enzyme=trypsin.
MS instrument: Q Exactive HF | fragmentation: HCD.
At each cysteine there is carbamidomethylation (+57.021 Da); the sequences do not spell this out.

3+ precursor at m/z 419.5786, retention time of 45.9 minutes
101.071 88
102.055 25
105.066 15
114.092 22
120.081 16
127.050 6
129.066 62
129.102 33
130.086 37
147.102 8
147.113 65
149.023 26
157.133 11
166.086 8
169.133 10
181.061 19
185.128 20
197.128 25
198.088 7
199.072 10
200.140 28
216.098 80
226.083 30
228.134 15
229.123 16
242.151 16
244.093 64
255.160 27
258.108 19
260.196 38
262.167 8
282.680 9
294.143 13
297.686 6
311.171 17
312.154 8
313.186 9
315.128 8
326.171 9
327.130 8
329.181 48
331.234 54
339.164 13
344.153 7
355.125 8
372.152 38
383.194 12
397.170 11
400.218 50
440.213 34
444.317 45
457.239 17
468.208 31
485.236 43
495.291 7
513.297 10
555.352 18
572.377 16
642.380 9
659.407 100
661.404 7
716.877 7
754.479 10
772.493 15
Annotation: 147.113: y1, 260.196: y2, 331.234: y3, 444.317: y4, 572.377: y5, 659.407: y6, 772.493: y7, 129.066: b2, 258.108: b3, 372.152: b4, 485.236: b5, 129.102: y1-H2O, 130.086: y1-NH3, 555.352: y5-NH3, 642.380: y6-NH3, 754.479: y7-H2O, 355.125: b4-NH3, 468.208: b5-NH3, 101.071: a2, 344.153: a4, 457.239: a5, 157.133: int. IA-CO, 185.128: int. IA, 198.088: int. SQ-H2O, 200.140: int. NI-CO, 216.098: int. SQ, 226.083: int. EN-H2O, 228.134: int. NI, 242.151: int. QI, 244.093: int. EN, 311.171: int. LSQ-H2O, 313.186: int. QIA, 315.128: int. AEN, 329.181: int. LSQ, 400.218: int. SQIA, 102.055: immonium E
What it could be:
1) GAENILSQIAIK, very high
Chemical formula: C55H97N15O18 | Monoisotopic mass: 1255.7136 Da | Precursor error: +0.3 ppm | Intensity explained: 76% | Backbone bonds with an ion: 10 of 11 | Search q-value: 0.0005 | Precursor neutral mass: 1255.714 Da | Order not shown by the fragments: G1-A2